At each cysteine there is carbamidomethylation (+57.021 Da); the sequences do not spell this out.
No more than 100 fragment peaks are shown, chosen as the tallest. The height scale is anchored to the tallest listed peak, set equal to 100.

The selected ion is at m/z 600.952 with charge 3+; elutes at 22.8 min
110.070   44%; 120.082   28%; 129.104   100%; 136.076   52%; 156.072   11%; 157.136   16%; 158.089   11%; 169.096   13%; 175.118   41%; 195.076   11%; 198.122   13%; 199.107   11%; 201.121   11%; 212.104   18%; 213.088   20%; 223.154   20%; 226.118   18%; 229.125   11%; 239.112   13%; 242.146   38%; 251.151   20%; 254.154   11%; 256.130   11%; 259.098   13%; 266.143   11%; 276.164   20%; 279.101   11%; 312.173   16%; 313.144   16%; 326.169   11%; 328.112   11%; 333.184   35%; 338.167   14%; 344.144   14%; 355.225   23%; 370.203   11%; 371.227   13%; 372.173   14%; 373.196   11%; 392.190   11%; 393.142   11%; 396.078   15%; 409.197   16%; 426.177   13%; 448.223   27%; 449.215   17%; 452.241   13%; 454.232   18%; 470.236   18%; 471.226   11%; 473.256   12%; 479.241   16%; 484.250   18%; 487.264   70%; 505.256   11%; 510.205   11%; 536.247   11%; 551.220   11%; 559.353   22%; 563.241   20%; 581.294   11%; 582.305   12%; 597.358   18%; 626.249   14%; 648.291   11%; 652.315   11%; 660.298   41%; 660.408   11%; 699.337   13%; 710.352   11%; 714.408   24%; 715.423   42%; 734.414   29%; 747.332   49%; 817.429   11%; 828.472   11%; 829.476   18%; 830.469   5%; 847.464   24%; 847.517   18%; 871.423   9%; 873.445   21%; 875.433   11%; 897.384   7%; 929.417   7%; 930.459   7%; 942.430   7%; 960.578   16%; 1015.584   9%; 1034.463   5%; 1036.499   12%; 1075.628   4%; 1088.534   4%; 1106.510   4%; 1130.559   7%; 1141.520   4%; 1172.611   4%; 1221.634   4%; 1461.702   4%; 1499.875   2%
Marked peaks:
120.082: immonium F
136.076: immonium Y
175.118: y1
256.130: b3-NH3
333.184: y3
448.223: y4
563.241: y5
660.298: y6
747.332: y7
875.433: y8
1036.499: b9-H2O
Peptide matches:
* SGKYDLDFKSPDDASR - 0.90
Modified residues: none
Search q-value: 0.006
Organism: Oryctolagus cuniculus
Precursor neutral mass: 1799.834 Da

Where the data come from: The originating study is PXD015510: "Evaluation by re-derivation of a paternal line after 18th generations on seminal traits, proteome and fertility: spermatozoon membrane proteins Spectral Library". The specimen is from Oryctolagus cuniculus cuniculus. Experimental condition: strain: paternal line R; material: spermatozoa. The digest was prepared with trypsin. Spectrometer: TripleTOF 5600.